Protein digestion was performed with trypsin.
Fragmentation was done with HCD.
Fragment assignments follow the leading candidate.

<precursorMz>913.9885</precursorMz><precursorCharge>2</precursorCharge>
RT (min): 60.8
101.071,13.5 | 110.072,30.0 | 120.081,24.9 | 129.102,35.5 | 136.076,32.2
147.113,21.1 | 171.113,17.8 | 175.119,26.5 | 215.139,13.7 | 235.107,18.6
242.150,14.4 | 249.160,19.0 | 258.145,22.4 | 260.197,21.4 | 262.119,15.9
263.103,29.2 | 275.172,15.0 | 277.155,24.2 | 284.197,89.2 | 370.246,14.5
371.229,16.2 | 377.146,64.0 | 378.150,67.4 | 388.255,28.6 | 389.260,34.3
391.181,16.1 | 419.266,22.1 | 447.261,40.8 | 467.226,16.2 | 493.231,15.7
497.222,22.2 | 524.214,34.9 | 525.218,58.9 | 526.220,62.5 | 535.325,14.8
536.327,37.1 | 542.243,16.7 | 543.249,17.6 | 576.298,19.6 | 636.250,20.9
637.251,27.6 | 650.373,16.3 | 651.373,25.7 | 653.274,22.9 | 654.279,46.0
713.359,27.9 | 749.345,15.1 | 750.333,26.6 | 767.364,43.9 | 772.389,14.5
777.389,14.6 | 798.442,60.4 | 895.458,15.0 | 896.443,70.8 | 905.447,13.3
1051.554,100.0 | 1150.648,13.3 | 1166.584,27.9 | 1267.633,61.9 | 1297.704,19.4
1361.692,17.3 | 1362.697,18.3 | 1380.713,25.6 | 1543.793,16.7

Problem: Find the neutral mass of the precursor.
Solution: Mass (neutral) 1825.962 Da, computed as (m/z − 1.00728) × 2.

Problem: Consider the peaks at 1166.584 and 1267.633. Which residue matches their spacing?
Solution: The gap comes to 101.049. The residue that fits is threonine (T), residue mass 101.048.

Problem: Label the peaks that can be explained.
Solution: y1 (147.11); y2 (275.17); y5 (576.30); y6 (713.36); y9 (1051.55); y10 (1166.58); y11 (1267.63); y12 (1380.71); y13 2+ (772.39); b2 (171.11); b3 (284.20); b4 (447.26); y1-H2O (129.10); y2-NH3 (258.15); y12-H2O (1362.70); a4 (419.27); YLTD internal (493.23); immonium Q (101.07); immonium H (110.07); immonium Y (136.08)

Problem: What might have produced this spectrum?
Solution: GLIYLTDPQIHSVDQK
Posterior probability: 0.99

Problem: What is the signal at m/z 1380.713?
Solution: m/z 1380.713 is y12: the last 12 residues (LTDPQIHSVDQK), charge 1+.

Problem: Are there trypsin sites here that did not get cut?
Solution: It has none.